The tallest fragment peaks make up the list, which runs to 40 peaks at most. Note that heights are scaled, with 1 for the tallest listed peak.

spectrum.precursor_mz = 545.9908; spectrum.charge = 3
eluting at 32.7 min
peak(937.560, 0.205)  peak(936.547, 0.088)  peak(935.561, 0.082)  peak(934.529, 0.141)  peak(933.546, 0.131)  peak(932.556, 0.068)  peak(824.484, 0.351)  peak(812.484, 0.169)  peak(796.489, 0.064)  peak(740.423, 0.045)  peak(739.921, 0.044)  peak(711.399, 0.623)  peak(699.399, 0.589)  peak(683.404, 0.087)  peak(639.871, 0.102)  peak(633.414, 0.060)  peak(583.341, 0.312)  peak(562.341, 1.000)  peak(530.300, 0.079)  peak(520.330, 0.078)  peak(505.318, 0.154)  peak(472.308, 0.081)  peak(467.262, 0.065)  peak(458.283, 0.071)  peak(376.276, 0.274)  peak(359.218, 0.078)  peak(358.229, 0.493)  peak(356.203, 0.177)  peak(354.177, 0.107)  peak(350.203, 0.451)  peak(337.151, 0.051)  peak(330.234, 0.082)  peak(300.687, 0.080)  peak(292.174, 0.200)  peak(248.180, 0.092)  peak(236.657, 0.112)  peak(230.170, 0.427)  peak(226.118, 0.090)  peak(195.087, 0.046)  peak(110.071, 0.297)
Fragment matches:
y1: 376.276
y2: 505.318
y3: 562.341
y4: 699.399
y4 2+: 350.203
y5: 812.484
y9 2+: 639.871
b1: 358.229
b3: 583.341
b4: 711.399
b5: 824.484
b6: 937.560
a1: 330.234
a4: 683.404
a5: 796.489
int HG: 195.087
int PQ: 226.118
int PQQ: 354.177
int PQQI: 467.262
imm. H: 110.071
tag ion: 230.170
First choice: (tmt)-QPQQIIHGEK(tmt) - high, 99%
Modified residues: a TMT 6/10/11-plex tag on the N-terminus and a TMT 6/10/11-plex tag on K10
Mass error: -0.3 ppm
Explained intensity: 77%
Backbone bonds with an ion: 8 of 9
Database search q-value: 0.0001
Source protein: Integrin alpha-3 (Itga3, Q62470)
Location: 413-422
Organism: Mus musculus
Precursor neutral mass: 1634.951 Da
Residues the ladder does not order: P2-Q3

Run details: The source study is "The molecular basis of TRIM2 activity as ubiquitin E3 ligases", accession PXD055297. Organisms in this study: Homo sapiens and Mus musculus. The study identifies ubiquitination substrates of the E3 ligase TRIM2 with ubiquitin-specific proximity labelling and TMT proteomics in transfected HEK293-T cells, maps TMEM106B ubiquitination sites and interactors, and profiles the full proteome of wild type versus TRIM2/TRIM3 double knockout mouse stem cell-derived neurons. Proteins were digested with trypsin. Frag. method: HCD.